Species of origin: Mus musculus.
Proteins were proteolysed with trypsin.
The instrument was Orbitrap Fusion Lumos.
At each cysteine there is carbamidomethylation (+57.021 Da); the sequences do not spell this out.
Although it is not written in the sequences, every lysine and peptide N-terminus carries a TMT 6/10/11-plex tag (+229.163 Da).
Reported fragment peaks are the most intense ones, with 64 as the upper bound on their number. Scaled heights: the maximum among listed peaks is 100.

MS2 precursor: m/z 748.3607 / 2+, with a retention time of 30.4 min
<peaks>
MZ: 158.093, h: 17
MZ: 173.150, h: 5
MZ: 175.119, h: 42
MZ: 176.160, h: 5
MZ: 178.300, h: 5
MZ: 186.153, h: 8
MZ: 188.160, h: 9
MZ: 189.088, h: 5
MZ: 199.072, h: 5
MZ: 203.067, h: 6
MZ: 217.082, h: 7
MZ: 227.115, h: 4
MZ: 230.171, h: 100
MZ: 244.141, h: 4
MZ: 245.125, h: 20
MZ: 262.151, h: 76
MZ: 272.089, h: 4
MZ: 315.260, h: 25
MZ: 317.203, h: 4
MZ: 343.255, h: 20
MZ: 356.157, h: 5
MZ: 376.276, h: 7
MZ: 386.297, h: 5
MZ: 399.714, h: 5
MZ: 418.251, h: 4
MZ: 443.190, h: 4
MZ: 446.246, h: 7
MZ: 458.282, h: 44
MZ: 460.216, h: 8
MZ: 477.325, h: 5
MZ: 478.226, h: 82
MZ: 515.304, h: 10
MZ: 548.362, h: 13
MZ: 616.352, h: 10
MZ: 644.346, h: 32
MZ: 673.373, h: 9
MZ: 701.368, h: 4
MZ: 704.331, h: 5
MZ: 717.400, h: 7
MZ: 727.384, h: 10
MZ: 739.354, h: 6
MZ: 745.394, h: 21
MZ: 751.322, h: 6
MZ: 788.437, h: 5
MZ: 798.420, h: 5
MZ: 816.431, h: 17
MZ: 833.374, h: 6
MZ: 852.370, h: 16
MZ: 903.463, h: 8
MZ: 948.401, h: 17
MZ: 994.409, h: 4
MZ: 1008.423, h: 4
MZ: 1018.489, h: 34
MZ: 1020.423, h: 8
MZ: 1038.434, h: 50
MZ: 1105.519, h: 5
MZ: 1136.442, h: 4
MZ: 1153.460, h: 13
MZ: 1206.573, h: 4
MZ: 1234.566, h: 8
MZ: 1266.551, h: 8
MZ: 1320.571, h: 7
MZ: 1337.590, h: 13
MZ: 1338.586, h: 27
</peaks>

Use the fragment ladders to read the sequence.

The precursor ion at m/z 748.3607 carries charge 2+, so its neutral mass is 1494.707 Da.

Series: y; read from: C-terminus; start: water plus a proton (19.018):
y1 175.119: +156.101 = R
y2 262.151: +87.032 = S
y4 478.226: +216.075 = possibly D + T, or E + S (order not shown)
y 751.322: +273.096 = possibly C(+57.02) + L/I, or S + W (order not shown)
y 852.370: +101.048 = T
y 1038.434: +186.064 = possibly W, or A + D, or E + G (order not shown)
y 1153.460: +115.026 = D
Between the last y ion and the whole peptide (MH+): 342.25 = L/I with the terminal +229.16

From a start of one proton (1.007), the b ions read from the N-terminal end:
b1 343.255: +342.248 = L/I with the terminal +229.16
b2 458.282: +115.027 = D
b3 515.304: +57.022 = G
b4 644.346: +129.042 = E
b5 745.394: +101.048 = T
b6 816.431: +71.037 = A
b7 903.463: +87.032 = S
b8 1018.489: +115.026 = D
b9 1105.519: +87.030 = S
b10 1234.566: +129.047 = E
What remains between the final b ion and the whole peptide (MH+, less water)? 243.14 = possibly R + S (order not shown)

The match is the peptide LDGETASDSESR. Its calculated mass is 1494.700 Da. The ladders do not distinguish L from I.

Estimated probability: 0.99
Annotated peaks:
175.119 → y1
262.151 → y2
478.226 → y4
751.322 → y7
852.370 → y8
1038.434 → y10
1153.460 → y11
343.255 → b1
458.282 → b2
515.304 → b3
644.346 → b4
745.394 → b5
816.431 → b6
903.463 → b7
1018.489 → b8
1105.519 → b9
1234.566 → b10
158.093 → y1-NH3
244.141 → y2-H2O
245.125 → y2-NH3
460.216 → y4-H2O
1020.423 → y10-H2O
1136.442 → y11-NH3
727.384 → b5-H2O
798.420 → b6-H2O
315.260 → a1
616.352 → a4
717.400 → a5
788.437 → a6
1206.573 → a10
739.354 → prec-H2O++
189.088 → int(SE-CO)
199.072 → int(SE-H2O)
203.067 → int(SD)
217.082 → int(SE)
230.171 → intact tag